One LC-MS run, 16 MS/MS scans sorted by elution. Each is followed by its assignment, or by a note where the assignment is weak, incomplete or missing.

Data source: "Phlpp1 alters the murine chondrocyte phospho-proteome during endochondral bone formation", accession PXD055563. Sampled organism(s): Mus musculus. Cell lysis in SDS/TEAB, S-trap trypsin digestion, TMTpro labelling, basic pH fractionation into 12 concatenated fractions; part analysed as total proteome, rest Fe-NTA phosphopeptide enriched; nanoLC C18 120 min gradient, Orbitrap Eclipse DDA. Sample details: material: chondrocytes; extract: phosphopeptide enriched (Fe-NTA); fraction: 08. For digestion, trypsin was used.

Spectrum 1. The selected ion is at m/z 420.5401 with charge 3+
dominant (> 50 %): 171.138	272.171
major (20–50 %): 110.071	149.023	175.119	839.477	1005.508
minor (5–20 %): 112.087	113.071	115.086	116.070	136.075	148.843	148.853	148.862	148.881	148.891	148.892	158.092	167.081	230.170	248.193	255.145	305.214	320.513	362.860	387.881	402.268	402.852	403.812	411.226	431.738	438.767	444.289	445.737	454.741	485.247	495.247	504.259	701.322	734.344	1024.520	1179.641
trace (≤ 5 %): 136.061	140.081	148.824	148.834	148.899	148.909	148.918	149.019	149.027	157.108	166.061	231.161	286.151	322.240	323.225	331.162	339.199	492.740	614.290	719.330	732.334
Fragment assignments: 175.119 is y1 +R; 272.171 is y2 +P; 231.161 is b1^2+ +(+304.21)-R; 339.199 is b3^2+ +SE; 411.226 is b5^2+ +SG; 157.108 is y1-H2O; 158.092 is y1-NH3; 255.145 is y2-NH3; 485.247 is y5-H3PO4; 614.290 is y6-H3PO4; 701.322 is y7-H3PO4; 445.737 is b6-H3PO4^2+; 387.881 is prec-H3PO4^3+; 112.087 is R-NH3 immonium; 305.214 is whole tag
ID: (+304.21)-RSESGS(+79.97)PR - very high, 99%
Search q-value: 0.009 | Organism: Mus musculus

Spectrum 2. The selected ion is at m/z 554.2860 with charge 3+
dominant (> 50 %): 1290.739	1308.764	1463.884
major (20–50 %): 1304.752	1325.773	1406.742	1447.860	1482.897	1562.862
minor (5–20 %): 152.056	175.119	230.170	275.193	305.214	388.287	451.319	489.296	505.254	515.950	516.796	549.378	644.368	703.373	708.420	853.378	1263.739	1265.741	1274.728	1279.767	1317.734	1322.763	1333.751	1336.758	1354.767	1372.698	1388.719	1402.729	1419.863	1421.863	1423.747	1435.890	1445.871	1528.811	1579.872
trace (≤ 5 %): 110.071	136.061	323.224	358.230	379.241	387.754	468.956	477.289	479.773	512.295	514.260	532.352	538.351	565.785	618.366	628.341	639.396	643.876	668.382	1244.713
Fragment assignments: 451.319 is y1 +K(+304.21); 538.351 is y2 +S; 639.396 is y3 +T; 532.352 is b2 +(+304.21)-AR; 708.420 is y4-H3PO4; 379.241 is b4-H3PO4^2+; 305.214 is whole tag
ID: (+304.21)-ARS(+79.97)RS(+79.97)TSK(+304.21) - moderate, 80%; else (+304.21)-ARS(+79.97)RST(+79.97)SK(+304.21) - very low, 10%
Organism: Mus musculus

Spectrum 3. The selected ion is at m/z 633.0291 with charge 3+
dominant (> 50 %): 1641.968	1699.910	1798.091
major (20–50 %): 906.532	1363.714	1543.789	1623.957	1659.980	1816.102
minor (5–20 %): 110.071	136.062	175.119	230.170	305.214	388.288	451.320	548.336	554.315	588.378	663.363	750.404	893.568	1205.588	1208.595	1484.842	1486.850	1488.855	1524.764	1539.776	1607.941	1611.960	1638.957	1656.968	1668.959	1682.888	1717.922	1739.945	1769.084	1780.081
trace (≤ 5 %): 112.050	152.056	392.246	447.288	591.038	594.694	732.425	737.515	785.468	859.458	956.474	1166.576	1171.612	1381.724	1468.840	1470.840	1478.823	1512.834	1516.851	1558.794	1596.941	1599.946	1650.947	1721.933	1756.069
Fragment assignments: 175.119 is y1 +R; 906.532 is y5; 737.515 is b1 +(+304.21)-K(+304.21); 1607.941 is b6; 893.568 is b3-H3PO4; 447.288 is b3-H3PO4^2+; 305.214 is whole tag
ID: (+304.21)-K(+304.21)SS(+79.97)PSK(+304.21)DR - moderate, 70%; else (+304.21)-K(+304.21)S(+79.97)SPSK(+304.21)DR - very low, 15%
Organism: Mus musculus

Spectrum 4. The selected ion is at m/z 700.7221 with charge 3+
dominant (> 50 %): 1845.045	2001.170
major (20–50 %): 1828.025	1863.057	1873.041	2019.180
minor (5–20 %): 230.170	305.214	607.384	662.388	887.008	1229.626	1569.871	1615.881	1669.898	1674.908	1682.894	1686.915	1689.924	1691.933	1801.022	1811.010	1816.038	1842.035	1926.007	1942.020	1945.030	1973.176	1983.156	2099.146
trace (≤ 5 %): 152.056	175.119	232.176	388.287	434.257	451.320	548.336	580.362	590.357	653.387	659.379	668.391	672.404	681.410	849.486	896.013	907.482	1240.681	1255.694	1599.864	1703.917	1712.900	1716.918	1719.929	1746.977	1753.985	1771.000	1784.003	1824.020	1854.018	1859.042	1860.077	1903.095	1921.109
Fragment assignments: 451.320 is y1 +K(+304.21); 580.362 is y2 +E; 681.410 is y3 +T; 672.404 is y6^2+ +TEK(+304.21); 434.257 is b1 +(+304.21)-E; 590.357 is b2 +R; 659.379 is b3-H3PO4; 305.214 is whole tag
ID: (+304.21)-ERS(+79.97)TEK(+304.21)TEK(+304.21) - high, 85%
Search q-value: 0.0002 | Organism: Mus musculus

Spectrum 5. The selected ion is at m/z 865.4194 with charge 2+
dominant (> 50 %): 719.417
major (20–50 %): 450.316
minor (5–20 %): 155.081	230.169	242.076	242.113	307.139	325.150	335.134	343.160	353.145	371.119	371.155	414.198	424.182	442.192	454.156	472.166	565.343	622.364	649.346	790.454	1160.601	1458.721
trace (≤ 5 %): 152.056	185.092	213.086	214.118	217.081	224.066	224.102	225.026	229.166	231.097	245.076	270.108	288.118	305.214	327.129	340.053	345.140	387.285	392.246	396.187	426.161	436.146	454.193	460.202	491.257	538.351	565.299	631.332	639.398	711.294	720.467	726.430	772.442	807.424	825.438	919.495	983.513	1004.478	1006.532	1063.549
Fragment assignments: 538.351 is y2 +SK(+304.21); 639.398 is y3 +T; 726.430 is y4 +S; 983.513 is y6 +PC(+57.02); 392.246 is b1 +(+304.21)-S; 649.346 is b4-H3PO4; 305.214 is whole tag
ID: (+304.21)-SSTS(+79.97)PC(+57.02)STSK(+304.21) - moderate, 65%; else (+304.21)-SST(+79.97)SPC(+57.02)STSK(+304.21) - very low, 15%; else (+304.21)-SS(+79.97)TSPC(+57.02)STSK(+304.21) - very low, 10%
Organism: Mus musculus

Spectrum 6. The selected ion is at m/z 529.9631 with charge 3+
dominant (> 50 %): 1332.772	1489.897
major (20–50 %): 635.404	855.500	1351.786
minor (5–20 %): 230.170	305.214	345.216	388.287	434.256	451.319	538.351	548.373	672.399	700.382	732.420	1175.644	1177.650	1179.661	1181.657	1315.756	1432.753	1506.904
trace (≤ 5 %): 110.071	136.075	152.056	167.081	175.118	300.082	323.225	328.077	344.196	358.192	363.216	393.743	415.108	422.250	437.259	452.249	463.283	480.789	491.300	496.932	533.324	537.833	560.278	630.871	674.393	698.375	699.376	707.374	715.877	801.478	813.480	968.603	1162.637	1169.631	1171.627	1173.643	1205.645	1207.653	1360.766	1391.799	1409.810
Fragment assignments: 451.319 is y1 +K(+304.21); 538.351 is y2 +S; 635.404 is y3 +P; 434.256 is b1 +(+304.21)-E; 533.324 is b2 +V; 345.216 is b3^2+ +R; 393.743 is b4^2+ +P; 801.478 is y5-H3PO4; 672.399 is b3-NH3; 855.500 is b5-H3PO4; 560.278 is b7-H2O^2+; 305.214 is whole tag
ID: (+304.21)-EVRPS(+79.97)PSK(+304.21) - very high, 99%
Organism: Mus musculus

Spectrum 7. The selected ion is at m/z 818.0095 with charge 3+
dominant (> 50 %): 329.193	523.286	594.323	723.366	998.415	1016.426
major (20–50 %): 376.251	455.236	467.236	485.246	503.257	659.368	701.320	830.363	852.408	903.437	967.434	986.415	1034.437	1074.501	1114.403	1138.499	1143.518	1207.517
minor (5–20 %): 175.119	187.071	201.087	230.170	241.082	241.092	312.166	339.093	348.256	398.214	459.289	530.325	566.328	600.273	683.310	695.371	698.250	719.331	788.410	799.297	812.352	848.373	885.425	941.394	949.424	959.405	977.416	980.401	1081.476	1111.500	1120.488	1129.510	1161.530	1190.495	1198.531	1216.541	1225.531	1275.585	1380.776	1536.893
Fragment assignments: 175.119 is y1 +R; 329.193 is y3 +PG; 698.250 is y6 +DSS(+79.97); 799.297 is y7 +T; 1114.403 is y10 +GEE; 376.251 is b1 +(+304.21)-A; 523.286 is b2 +M(+15.99); 594.323 is b3 +A; 723.366 is b4 +E; 852.408 is b5 +E; 967.434 is b6 +D; 1081.476 is b7 +N; 1138.499 is b8 +G; 1225.531 is b9 +S; 312.166 is y3-NH3; 398.214 is y4-H3PO4; 485.246 is y5-H3PO4; 600.273 is y6-H3PO4; 701.320 is y7-H3PO4; 830.363 is y8-H3PO4; 959.405 is y9-H3PO4; 1016.426 is y10-H3PO4; 1129.510 is y11-H3PO4; 1216.541 is y12-H3PO4; 459.289 is b2-CH4SO; 530.325 is b3-CH4SO; 659.368 is b4-CH4SO; 788.410 is b5-CH4SO; 903.437 is b6-CH4SO; 949.424 is b6-H2O; 1074.501 is b8-CH4SO; 1120.488 is b8-H2O; 1161.530 is b9-CH4SO; 1207.517 is b9-H2O; 348.256 is a1; 566.328 is a3; 695.371 is a4; 187.071 is internal GE; 201.087 is internal AE
ID: (+304.21)-AM(+15.99)AEEDNGSIGEETDSS(+79.97)PGR - high, 95%
Organism: Mus musculus

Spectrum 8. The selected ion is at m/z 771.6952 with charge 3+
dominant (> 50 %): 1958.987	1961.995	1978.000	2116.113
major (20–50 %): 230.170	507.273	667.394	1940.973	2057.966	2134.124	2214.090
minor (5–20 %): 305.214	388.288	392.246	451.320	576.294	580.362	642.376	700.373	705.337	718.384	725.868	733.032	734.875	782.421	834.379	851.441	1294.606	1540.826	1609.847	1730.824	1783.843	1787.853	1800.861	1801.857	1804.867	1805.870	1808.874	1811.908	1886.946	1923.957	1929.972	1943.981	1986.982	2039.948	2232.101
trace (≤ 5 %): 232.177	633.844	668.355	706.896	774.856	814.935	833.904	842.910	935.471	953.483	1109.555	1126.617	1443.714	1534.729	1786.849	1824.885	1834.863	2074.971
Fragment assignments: 451.320 is y1 +K(+304.21); 580.362 is y2 +E; 667.394 is y3 +S; 782.421 is y4 +D; 392.246 is b1 +(+304.21)-S; 507.273 is b2 +D; 851.441 is y5-H3PO4; 642.376 is y6-H3PO4^2+; 706.896 is y7-H3PO4^2+; 576.294 is b3-H3PO4; 705.337 is b4-H3PO4; 834.379 is b5-H3PO4; 633.844 is b6-H3PO4^2+; 774.856 is b8-H3PO4^2+; 305.214 is whole tag
ID: (+304.21)-SDS(+79.97)EEK(+304.21)S(+79.97)DSEK(+304.21) - high, 90%
Organism: Mus musculus

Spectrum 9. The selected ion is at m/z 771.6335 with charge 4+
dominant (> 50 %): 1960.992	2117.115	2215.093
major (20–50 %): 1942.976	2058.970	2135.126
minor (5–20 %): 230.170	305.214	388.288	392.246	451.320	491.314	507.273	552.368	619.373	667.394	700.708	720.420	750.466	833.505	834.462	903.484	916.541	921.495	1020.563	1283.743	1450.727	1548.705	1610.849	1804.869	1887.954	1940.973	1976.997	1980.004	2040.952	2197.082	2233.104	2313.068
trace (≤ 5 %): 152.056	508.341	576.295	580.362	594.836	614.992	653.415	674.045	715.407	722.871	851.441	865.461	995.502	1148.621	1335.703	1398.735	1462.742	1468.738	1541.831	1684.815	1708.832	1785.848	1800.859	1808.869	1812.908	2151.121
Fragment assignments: 451.320 is y1 +K(+304.21); 552.368 is y2 +T; 653.415 is y3 +T; 750.466 is y4 +P; 392.246 is b1 +(+304.21)-S; 491.314 is b2 +V; 619.373 is b3 +Q; 720.420 is b4 +T; 834.462 is b5 +N; 921.495 is b6 +S; 1020.563 is b7 +V; 1148.621 is b8 +Q; 1708.832 is b14; 833.505 is y5-H3PO4; 903.484 is b6-H2O; 305.214 is whole tag
ID: (+304.21)-SVQTNSVQNQGSSSQNTTT(+79.97)PTTK(+304.21) - high, 85%
Organism: Mus musculus

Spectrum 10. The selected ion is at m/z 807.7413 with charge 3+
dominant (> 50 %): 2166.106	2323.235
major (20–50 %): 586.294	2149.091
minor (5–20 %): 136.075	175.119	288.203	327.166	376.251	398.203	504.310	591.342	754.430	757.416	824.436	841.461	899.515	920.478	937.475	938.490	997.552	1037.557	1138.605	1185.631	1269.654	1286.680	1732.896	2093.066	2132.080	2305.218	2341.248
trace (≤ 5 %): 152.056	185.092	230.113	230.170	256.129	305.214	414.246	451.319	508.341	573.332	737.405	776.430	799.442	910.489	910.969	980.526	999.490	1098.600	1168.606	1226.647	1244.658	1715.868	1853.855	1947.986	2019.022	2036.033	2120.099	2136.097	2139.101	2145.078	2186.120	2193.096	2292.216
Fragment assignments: 175.119 is y1 +R; 288.203 is y2 +L; 376.251 is b1 +(+304.21)-A; 504.310 is b2 +Q; 591.342 is b3 +S; 938.490 is b6 +PSY; 1037.557 is b7 +V; 1138.605 is b8 +T; 414.246 is y4-H3PO4; 754.430 is y7-H3PO4; 841.461 is y8-H3PO4; 997.552 is y10-H3PO4; 1098.600 is y11-H3PO4; 1185.631 is y12-H3PO4; 1286.680 is y13-H3PO4; 1732.896 is y17-H3PO4; 1947.986 is y19-H3PO4; 573.332 is b3-H2O; 757.416 is b5-H2O; 920.478 is b6-H2O; 2036.033 is b18-H3PO4; 910.489 is a6; 136.075 is Y immonium; 305.214 is whole tag
ID: (+304.21)-AQSPSYVTSTGVSPSRGS(+79.97)LR - moderate, 70%; else (+304.21)-AQSPSYVTSTGVSPS(+79.97)RGSLR - very low, 15%; else (+304.21)-AQSPSYVTSTGVS(+79.97)PSRGSLR - very low, 10%
Organism: Mus musculus

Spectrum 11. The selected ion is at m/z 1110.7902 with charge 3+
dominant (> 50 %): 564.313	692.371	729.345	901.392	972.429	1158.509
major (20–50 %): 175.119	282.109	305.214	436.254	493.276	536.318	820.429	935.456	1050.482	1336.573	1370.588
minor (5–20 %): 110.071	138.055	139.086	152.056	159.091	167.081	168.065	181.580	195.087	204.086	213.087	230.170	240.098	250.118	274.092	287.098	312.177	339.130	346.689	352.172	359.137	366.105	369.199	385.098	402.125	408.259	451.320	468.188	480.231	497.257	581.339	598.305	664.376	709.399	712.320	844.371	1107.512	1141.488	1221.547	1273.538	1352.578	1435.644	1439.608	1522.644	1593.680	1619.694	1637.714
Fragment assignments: 175.119 is y1 +R; 312.177 is y2 +H; 369.199 is y3 +G; 497.257 is y4 +Q; 598.305 is y5 +T; 729.345 is y6 +M; 844.371 is y7 +D; 901.392 is y8 +G; 972.429 is y9 +A; 1158.509 is y10 +W; 1273.538 is y11 +D; 1370.588 is y12 +P; 436.254 is b1 +(+304.21)-M; 493.276 is b2 +G; 564.313 is b3 +A; 692.371 is b4 +Q; 820.429 is b5 +Q; 935.456 is b6 +D; 1050.482 is b7 +D; 1107.512 is b8 +G; 1221.547 is b9 +N; 1336.573 is b10 +D; 1435.644 is b11 +V; 352.172 is y3-NH3; 480.231 is y4-NH3; 712.320 is y6-NH3; 1141.488 is y10-NH3; 1352.578 is y12-H2O; 1439.608 is y13-H3PO4; 1637.714 is y15-H3PO4; 408.259 is a1; 536.318 is a3; 664.376 is a4; 195.087 is internal GH; 213.087 is internal PD; 287.098 is internal DGN; 359.137 is internal C(+57.02)PT; 366.105 is internal PTS(+79.97); 402.125 is internal DDGN; 110.071 is H immonium; 159.091 is W immonium; 305.214 is whole tag
ID: (+304.21)-MGAQQDDGNDVC(+57.02)PTS(+79.97)PDWAGDMTQGHR - very high, 98%
Organism: Mus musculus

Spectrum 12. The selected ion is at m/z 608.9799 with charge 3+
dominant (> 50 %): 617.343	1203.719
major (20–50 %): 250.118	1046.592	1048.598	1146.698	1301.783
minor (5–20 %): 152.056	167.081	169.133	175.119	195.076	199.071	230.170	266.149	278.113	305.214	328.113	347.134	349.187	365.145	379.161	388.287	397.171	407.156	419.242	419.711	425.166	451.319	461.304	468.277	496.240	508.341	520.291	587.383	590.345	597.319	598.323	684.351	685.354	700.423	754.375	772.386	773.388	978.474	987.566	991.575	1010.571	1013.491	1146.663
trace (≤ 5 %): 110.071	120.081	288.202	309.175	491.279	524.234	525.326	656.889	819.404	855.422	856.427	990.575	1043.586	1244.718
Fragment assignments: 175.119 is y1 +R; 288.202 is y2 +L; 419.242 is y3 +M; 520.291 is y4 +T; 617.343 is y5 +P; 309.175 is y5^2+; 525.326 is y6^2+ +K(+304.21); 1146.698 is y7 +P; 1203.719 is y8 +G; 700.423 is y10^2+ +PV; 328.113 is b3-H3PO4; 425.166 is b4-H3PO4; 524.234 is b5-H3PO4; 587.383 is internal GPK(+304.21); 305.214 is whole tag
ID: (+42.01)-SES(+79.97)PVGPK(+304.21)PTMLR - high, 90%; else (+42.01)-S(+79.97)ESPVGPK(+304.21)PTMLR - very low, 5%
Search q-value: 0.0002 | Organism: Mus musculus

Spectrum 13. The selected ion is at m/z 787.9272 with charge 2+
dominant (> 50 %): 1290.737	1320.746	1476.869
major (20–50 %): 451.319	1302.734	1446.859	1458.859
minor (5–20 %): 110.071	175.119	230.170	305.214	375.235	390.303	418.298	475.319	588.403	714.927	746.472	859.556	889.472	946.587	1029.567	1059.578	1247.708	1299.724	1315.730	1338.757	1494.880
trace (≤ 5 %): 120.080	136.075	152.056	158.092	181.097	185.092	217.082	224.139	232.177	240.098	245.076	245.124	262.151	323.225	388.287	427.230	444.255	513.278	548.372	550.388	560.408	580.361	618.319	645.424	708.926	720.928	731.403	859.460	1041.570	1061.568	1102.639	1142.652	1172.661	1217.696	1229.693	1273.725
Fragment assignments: 175.119 is y1 +R; 262.151 is y2 +S; 375.235 is y3 +L; 418.298 is b1 +(+304.21)-L; 475.319 is b2 +G; 588.403 is b3 +L; 645.424 is b4 +G; 746.472 is b5 +T; 859.556 is b6 +L; 946.587 is b7 +S; 158.092 is y1-NH3; 245.124 is y2-NH3; 444.255 is y4-H3PO4; 618.319 is y6-H3PO4; 731.403 is y7-H3PO4; 889.472 is y9-H3PO4; 1059.578 is y11-H3PO4; 1102.639 is b9-H3PO4; 390.303 is a1; 560.408 is a3; 305.214 is whole tag
ID: (+304.21)-LGLGTLSSS(+79.97)LSR - high, 85%; else (+304.21)-LGLGTLSS(+79.97)SLSR - very low, 10%
Organism: Mus musculus

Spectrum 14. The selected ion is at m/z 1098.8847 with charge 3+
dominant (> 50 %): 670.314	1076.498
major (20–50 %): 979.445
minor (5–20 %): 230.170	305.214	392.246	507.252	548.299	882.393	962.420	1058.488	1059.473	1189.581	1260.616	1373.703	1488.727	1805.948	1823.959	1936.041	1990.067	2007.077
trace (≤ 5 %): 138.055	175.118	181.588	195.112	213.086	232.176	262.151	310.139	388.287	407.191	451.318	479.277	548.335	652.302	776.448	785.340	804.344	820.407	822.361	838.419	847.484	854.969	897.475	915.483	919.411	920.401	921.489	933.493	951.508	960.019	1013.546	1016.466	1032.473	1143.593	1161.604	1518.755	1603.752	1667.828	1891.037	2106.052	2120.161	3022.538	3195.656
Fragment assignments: 175.118 is y1 +R; 262.151 is y2 +S; 507.252 is y5 +GTS; 670.314 is y6 +Y; 785.340 is y7 +D; 882.393 is y8 +P; 979.445 is y9 +P; 1076.498 is y10 +P; 1189.581 is y11 +L; 1260.616 is y12 +A; 1373.703 is y13 +L; 1488.727 is y14 +D; 1603.752 is y15 +D; 392.246 is b1 +(+304.21)-S; 479.277 is b2 +S; 804.344 is b5 +S(+79.97)TG; 2106.052 is b14; 652.302 is y6-H2O; 962.420 is y9-NH3; 1058.488 is y10-H2O; 1059.473 is y10-NH3; 548.299 is b3-H3PO4; 820.407 is b6-H3PO4; 933.493 is b7-H3PO4; 1161.604 is b9-H3PO4; 854.969 is b11-H3PO4^2+; 1823.959 is b12-H3PO4; 3022.538 is b24-H3PO4; 195.112 is internal PP; 213.086 is internal PD; 310.139 is internal PPD; 407.191 is internal PPPD; 548.335 is internal DK(+304.21); 776.448 is internal LDK(+304.21)D; 305.214 is whole tag
ID: (+304.21)-SSS(+79.97)TGNLLDK(+304.21)DDLALPPPDYGTSSR - high, 85%; else (+304.21)-SSST(+79.97)GNLLDK(+304.21)DDLALPPPDYGTSSR - very low, 10%
Organism: Mus musculus

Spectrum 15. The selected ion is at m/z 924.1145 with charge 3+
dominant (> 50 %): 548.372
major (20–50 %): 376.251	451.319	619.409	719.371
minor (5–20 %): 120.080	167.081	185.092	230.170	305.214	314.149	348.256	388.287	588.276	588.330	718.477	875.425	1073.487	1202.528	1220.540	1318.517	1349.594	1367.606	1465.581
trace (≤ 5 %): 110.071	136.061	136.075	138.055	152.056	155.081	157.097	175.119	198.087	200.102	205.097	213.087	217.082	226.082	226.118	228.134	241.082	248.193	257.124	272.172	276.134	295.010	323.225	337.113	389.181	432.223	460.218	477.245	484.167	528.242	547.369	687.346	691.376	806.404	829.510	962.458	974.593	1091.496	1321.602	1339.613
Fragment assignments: 451.319 is y1 +K(+304.21); 548.372 is y2 +P; 619.409 is y3 +A; 718.477 is y4 +V; 974.593 is y7 +GAQ; 376.251 is b1 +(+304.21)-A; 588.330 is b3 +PD; 719.371 is b4 +M; 806.404 is b5 +S; 1318.517 is b9; 1465.581 is b10 +F; 829.510 is y5-NH3; 875.425 is b6-H3PO4; 962.458 is b7-H3PO4; 1091.496 is b8-H3PO4; 1220.540 is b9-H3PO4; 1367.606 is b10-H3PO4; 348.256 is a1; 691.376 is a4; 157.097 is internal PS-CO; 167.081 is internal PS-H2O; 185.092 is internal PS; 200.102 is internal AQ; 205.097 is internal FG; 213.087 is internal PD; 217.082 is internal SE; 228.134 is internal QV; 257.124 is internal GAQ; 276.134 is internal FGA; 389.181 is internal PSFG; 460.218 is internal PSFGA; 588.276 is internal PSFGAQ; 120.080 is F immonium; 305.214 is whole tag
ID: (+304.21)-APDMSS(+79.97)SEEFPSFGAQVAPK(+304.21) - moderate, 65%; else (+304.21)-APDMSSS(+79.97)EEFPSFGAQVAPK(+304.21) - very low, 30%
Organism: Mus musculus

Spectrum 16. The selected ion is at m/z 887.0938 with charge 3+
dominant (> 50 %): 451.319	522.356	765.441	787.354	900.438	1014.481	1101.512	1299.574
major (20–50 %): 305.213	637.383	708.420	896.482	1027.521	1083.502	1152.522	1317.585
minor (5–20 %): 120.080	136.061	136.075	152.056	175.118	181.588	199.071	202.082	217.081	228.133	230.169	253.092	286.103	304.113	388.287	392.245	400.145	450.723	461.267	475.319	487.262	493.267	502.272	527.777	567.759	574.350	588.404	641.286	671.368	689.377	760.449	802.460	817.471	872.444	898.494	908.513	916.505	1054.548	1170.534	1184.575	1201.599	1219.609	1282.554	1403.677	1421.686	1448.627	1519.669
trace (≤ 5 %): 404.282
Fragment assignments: 451.319 is y1 +K(+304.21); 522.356 is y2 +A; 637.383 is y3 +D; 708.420 is y4 +A; 765.441 is y5 +G; 896.482 is y6 +M; 1027.521 is y7 +M; 392.245 is b1 +(+304.21)-S; 787.354 is b4 +S(+79.97)LD; 900.438 is b5 +L; 1014.481 is b6 +N; 1101.512 is b7 +S; 1317.585 is b9 +SE; 1448.627 is b10 +M; 1519.669 is b11 +A; 461.267 is b2-H3PO4; 574.350 is b3-H3PO4; 689.377 is b4-H3PO4; 802.460 is b5-H3PO4; 916.505 is b6-H3PO4; 1083.502 is b7-H2O; 1170.534 is b8-H2O; 1219.609 is b9-H3PO4; 1299.574 is b9-H2O; 1421.686 is b11-H3PO4; 872.444 is a5; 199.071 is internal SE-H2O; 202.082 is internal NS; 217.081 is internal SE; 228.133 is internal LN; 286.103 is internal SSE-H2O; 304.113 is internal SSE; 305.213 is whole tag
ID: (+304.21)-SS(+79.97)LDLNSSEMAIMMGADAK(+304.21) - very high, 98%
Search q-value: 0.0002 | Organism: Mus musculus